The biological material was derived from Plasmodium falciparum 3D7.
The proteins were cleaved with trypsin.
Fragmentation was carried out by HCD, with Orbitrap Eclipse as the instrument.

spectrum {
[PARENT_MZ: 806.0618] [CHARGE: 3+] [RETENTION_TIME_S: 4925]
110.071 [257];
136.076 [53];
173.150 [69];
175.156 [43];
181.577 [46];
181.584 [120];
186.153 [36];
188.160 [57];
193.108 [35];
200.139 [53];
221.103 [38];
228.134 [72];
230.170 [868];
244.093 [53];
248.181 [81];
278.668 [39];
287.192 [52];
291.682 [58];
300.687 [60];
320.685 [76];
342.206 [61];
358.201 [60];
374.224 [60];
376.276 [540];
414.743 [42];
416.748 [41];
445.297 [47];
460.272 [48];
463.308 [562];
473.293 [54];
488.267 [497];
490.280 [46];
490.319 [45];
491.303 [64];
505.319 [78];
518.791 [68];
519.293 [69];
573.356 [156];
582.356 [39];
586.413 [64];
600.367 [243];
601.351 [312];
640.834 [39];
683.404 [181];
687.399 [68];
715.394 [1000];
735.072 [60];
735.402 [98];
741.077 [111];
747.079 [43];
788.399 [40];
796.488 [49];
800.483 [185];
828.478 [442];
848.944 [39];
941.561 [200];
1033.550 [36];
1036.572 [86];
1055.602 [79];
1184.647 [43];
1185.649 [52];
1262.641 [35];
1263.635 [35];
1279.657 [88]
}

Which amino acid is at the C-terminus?
Lysine (K)

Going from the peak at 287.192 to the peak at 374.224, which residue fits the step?
The gap equals 87.032 and corresponds to serine (S), which has a residue mass of 87.032.

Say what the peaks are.
y1 +K(tmt) = 376.276, y2 +S = 463.308, y3 +H = 600.367, y3++ = 300.687, b1 +(tmt)-G = 287.192, b2 +S = 374.224, b3 +N = 488.267, b4 +I = 601.351, b5 +N = 715.394, b6 +I = 828.478, b7 +I = 941.561, b8 +N = 1055.602, b9 +E = 1184.647, y2-H2O = 445.297, y3-H2O = 582.356, y3-H2O++ = 291.682, y4-H3PO4 = 683.404, y4-H3PO4++ = 342.206, y5-H3PO4 = 796.488, a3 = 460.272, a4 = 573.356, a5 = 687.399, a6 = 800.483, int(NI-CO) = 200.139, int(NI) = 228.134, int(NE) = 244.093, imm(H) = 110.071, cleaved tag = 230.170, b9 iso1 = 1185.649

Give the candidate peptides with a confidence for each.
1) (tmt)-GSNINIINEGS(ph)NLT(ph)HSK(tmt)	99%

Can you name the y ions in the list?
y1, y2 and y3.

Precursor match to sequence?
By calculation the m/z is 806.0607, which means an error of +1.4 ppm.